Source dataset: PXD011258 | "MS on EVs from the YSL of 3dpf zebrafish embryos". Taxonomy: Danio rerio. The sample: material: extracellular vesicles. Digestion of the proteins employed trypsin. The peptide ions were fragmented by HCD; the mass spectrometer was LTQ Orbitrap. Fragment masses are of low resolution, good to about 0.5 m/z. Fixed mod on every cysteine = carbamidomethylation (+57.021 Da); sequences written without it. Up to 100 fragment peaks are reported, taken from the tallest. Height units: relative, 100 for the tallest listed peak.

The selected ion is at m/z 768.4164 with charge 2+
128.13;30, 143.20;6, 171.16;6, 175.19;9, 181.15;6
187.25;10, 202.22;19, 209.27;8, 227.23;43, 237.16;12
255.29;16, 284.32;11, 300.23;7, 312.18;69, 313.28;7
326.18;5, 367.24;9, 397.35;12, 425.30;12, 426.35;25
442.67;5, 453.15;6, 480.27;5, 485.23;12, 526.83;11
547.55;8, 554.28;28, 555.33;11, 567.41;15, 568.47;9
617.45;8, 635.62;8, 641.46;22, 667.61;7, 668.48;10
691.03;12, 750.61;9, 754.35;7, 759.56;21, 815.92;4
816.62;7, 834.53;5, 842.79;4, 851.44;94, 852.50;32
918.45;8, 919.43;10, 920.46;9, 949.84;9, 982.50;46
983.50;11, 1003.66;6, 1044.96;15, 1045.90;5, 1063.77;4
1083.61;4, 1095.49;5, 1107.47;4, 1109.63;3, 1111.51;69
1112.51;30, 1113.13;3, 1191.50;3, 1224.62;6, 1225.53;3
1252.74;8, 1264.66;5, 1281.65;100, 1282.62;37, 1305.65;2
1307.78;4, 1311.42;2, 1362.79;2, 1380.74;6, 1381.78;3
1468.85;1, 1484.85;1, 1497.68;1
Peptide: [+42.0106]-LVGIEMPHSLLER
Certainty: 0.70
Precursor neutral mass: 1534.818 Da
Peaks accounted for:
  128.13 a1
  175.19 y1
  227.23 a2
  237.16 b2-H2O
  255.29 b2
  284.32 a3
  312.18 b3
  397.35 a4
  425.30 b4
  426.35 y7^2
  554.28 b5
  555.33 b5 M+1
  617.45 y5
  641.46 y11^2
  691.03 y12^2
  759.56 p-H2O^2
  834.53 y7-NH3
  851.44 y7
  852.50 y7 M+1
  919.43 b8
  982.50 y8
  983.50 y8 M+1
  1111.51 y9
  1112.51 y9 M+1
  1224.62 y10
  1225.53 y10 M+1
  1264.66 y11-NH3
  1281.65 y11
  1282.62 y11 M+1
  1362.79 y12-H2O
  1380.74 y12
  1381.78 y12 M+1